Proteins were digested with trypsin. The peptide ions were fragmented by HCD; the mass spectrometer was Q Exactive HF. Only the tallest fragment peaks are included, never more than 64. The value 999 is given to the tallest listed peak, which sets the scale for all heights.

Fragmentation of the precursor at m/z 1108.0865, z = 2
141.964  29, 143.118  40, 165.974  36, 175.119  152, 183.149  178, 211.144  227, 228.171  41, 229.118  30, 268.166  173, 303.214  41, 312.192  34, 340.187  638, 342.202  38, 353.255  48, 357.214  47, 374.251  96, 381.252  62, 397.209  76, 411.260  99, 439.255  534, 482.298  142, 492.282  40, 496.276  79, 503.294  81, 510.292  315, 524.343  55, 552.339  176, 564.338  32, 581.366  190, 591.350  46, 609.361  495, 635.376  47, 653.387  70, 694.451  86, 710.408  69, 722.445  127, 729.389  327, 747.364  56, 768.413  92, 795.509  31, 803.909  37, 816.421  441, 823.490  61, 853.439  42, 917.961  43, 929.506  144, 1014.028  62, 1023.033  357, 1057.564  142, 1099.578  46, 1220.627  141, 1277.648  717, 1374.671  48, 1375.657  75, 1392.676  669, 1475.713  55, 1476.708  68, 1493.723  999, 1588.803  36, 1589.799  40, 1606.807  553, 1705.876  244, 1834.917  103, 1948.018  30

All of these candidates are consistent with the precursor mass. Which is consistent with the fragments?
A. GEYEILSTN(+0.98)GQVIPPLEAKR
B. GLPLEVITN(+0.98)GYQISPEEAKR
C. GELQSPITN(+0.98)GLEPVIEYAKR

B (GLPLEVITN(+0.98)GYQISPEEAKR). Matched b and y ions per candidate: 4 for A, 27 for B and 3 for C.

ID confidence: 99%
What each peak is: 143.118 is a2, 175.119 is y1, 183.149 is int. LP-CO, 211.144 is int. LP, 229.118 is int. EV, 268.166 is b3, 303.214 is y2, 340.187 is int. PLE, 342.202 is int. LEV, 353.255 is a4, 374.251 is y3, 381.252 is b4, 439.255 is int. PLEV, 482.298 is a5, 492.282 is b5-H2O, 503.294 is y4, 510.292 is b5, 552.339 is int. PLEVI, 581.366 is a6, 591.350 is b6-H2O, 609.361 is b6, 653.387 is int. PLEVIT, 694.451 is a7, 722.445 is b7, 729.389 is y6, 747.364 is y13²⁺, 803.909 is y14²⁺, 816.421 is y7, 823.490 is b8, 853.439 is y15²⁺, 917.961 is y16²⁺, 929.506 is y8, 1014.028 is y18-H2O²⁺, 1023.033 is y18²⁺, 1057.564 is y9, 1099.578 is prec-NH3²⁺, 1220.627 is y10, 1277.648 is y11, 1374.671 is y12-H2O, 1375.657 is y12-NH3, 1392.676 is y12, 1475.713 is y13-H2O, 1476.708 is y13-NH3, 1493.723 is y13, 1588.803 is y14-H2O, 1589.799 is y14-H2O 13C, 1606.807 is y14, 1705.876 is y15, 1834.917 is y16, 1948.018 is y17